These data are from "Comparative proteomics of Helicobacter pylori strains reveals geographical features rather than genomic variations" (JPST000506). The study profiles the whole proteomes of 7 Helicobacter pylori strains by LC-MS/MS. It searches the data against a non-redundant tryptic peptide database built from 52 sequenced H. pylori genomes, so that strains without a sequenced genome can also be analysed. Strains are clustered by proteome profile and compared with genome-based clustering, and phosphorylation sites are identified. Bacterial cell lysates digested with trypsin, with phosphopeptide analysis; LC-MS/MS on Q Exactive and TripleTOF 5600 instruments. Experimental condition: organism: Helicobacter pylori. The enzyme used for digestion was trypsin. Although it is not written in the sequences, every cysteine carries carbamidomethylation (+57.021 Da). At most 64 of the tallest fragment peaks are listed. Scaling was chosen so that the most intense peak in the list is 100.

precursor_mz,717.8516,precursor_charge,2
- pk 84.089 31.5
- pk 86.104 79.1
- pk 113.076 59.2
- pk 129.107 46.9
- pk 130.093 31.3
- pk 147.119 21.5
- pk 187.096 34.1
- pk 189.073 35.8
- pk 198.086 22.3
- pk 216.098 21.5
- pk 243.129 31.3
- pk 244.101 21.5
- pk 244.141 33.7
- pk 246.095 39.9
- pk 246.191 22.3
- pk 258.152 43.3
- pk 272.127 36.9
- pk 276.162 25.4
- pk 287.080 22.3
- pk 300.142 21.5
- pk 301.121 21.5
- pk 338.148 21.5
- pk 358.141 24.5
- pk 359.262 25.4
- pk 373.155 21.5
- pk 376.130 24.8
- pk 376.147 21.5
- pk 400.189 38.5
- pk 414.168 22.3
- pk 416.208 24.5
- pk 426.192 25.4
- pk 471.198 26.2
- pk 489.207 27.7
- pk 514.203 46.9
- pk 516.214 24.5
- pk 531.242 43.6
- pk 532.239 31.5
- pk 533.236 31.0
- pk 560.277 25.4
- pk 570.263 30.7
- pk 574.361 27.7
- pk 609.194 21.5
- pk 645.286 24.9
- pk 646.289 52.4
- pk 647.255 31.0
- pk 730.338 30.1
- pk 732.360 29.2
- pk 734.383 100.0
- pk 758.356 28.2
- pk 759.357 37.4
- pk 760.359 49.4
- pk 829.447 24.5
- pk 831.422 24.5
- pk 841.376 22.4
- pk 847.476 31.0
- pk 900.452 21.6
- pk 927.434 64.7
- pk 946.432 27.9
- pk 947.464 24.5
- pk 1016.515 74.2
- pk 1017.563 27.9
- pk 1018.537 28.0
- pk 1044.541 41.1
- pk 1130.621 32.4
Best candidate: GMGADGVICGSALVK [99%]
Calculated monoisotopic mass: 1433.7007 Da | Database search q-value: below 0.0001
Matched peaks: 734.38 [y7] | 129.11 [y1-H2O] | 246.10 [b3] | 189.07 [b2] | 130.09 [y1-NH3] | 847.48 [y8] | 570.26 [b7-H2O] | 574.36 [y6] | 359.26 [y3] | 829.45 [y8-H2O] | 246.19 [y2] | 147.12 [y1]